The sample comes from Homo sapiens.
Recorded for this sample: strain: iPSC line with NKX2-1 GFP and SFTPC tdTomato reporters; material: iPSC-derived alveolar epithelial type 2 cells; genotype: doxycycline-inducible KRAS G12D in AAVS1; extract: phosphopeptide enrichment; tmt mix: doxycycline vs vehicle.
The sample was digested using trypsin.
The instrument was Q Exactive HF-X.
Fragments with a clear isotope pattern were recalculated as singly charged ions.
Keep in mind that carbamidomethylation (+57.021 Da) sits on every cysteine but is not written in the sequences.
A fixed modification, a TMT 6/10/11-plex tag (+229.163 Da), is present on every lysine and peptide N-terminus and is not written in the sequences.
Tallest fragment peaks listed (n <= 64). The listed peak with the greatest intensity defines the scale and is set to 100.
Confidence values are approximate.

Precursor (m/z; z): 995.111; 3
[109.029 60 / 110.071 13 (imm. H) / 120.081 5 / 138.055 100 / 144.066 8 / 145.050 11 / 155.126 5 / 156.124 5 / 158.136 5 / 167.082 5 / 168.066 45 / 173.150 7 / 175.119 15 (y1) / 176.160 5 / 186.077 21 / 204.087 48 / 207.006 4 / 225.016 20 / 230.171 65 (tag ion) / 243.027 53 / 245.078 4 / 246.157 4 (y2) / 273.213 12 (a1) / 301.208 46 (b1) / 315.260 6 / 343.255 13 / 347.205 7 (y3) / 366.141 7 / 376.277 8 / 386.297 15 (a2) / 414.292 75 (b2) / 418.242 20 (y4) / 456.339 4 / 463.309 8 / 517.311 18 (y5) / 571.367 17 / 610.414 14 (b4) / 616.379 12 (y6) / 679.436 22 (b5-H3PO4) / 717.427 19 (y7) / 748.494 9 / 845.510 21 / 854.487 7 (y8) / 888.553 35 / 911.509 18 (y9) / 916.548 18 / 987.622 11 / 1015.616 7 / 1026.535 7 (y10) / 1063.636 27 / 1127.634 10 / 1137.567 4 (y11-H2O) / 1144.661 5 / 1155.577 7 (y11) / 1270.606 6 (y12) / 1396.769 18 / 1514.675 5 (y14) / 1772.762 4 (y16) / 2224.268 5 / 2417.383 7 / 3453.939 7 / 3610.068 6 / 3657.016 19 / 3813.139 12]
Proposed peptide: AIPVS[Phospho]PS[Phospho]AVEEDEDEDGHTVVATAR
Match confidence: near certain
Mods: phosphorylation on S5 and phosphorylation on S7
Calculated mass: 2982.3100 Da
Explained intensity: 38%
Cleavages seen: 17 of 24
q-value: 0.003
Protein: Tight junction protein 1 (TJP1, Q07157)
Location: 1613-1637
Organism: Homo sapiens
Precursor neutral mass: 2982.311 Da
Residues whose order the peaks leave open: P3-V4, S5-V9, D12-E13